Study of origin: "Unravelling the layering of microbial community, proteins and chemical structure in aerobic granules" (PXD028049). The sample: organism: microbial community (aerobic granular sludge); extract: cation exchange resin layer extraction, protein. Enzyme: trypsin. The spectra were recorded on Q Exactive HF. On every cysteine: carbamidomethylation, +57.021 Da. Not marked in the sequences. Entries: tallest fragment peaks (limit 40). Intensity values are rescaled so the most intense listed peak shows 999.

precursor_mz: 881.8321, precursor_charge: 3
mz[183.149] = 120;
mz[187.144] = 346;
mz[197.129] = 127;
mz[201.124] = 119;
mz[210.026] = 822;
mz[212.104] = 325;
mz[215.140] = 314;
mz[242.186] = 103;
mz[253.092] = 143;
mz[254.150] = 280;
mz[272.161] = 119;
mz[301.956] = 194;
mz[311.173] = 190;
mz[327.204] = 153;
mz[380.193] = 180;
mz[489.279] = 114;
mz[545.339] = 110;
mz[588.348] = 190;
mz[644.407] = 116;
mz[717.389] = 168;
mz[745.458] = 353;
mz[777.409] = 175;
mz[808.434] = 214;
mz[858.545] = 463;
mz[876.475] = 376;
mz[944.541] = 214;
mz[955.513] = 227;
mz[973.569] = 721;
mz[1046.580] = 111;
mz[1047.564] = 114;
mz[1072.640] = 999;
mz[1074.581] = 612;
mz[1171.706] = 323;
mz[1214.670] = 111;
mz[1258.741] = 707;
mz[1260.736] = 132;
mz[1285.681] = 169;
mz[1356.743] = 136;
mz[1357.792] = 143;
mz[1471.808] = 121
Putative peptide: LTGMAFRVPTPNVSVVDLTVRLEK via the M+1 peak
ID confidence: fairly high, 90%
Other contenders: none
Modifications: none | Chemical formula: C118H200N32O34S | Neutral mass: 2642.474 Da (M+1 peak)
Interpreted peaks:
ion	m/z
y9+	1072.640
y8+	973.569
y11+	1258.741
b10+	1074.581
y7+	858.545
b8+	876.475
y6+	745.458
a2+	187.144
PN internal	212.104
y10+	1171.706
b2+	215.140
b3-H2O+	254.150
b9-H2O+	955.513
PNV internal	311.173
b7+	777.409
b12+	1285.681
y12+	1357.792
b2-H2O+	197.129
TV internal	201.124
b3+	272.161
y5+	644.407
y22++	1214.670
a10+	1046.580
y4+	545.339